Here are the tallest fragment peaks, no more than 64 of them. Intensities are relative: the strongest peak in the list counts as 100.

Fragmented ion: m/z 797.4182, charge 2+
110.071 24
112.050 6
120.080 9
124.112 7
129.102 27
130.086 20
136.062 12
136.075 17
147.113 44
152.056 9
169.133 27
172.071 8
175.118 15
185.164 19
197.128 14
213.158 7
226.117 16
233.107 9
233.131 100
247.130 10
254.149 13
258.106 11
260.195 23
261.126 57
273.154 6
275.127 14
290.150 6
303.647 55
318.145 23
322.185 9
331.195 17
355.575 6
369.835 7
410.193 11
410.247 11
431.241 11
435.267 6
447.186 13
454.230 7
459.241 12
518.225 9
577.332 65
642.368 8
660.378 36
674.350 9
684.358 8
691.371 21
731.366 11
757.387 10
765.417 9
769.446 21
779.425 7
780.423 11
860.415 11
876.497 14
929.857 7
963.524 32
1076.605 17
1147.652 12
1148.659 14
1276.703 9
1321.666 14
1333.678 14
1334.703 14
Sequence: M[Oxidation]LGEALSK[Carbamidomethyl]NPGYIK
Conf.: 0.75
What each peak is: 147.11 [y1 +K], 260.20 [y2 +I], 577.33 [y5 +PGY], 691.37 [y6 +N], 876.50 [y7 +K[Carbamidomethyl]], 963.52 [y8 +S], 1076.61 [y9 +L], 1147.65 [y10 +A], 1276.70 [y11 +E], 261.13 [b2 +M[Oxidation]L], 318.15 [b3 +G], 447.19 [b4 +E], 518.23 [b5 +A], 129.10 [y1-H2O], 130.09 [y1-NH3], 674.35 [y6-NH3], 197.13 [b2-CH4SO], 254.15 [b3-CH4SO], 454.23 [b5-CH4SO], 233.13 [a2], 290.15 [a3], 765.42 [parent-CH4SO²⁺], 258.11 [internal GEA], 273.15 [internal SK[Carbamidomethyl]], 136.08 [Imm-Y], 1148.66 [y10 iso1]

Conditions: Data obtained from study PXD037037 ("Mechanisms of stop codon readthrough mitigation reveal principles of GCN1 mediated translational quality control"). Organisms in this study: Caenorhabditis elegans and Homo sapiens. Protease: trypsin. Instrument and fragmentation method: Q Exactive HF, HCD.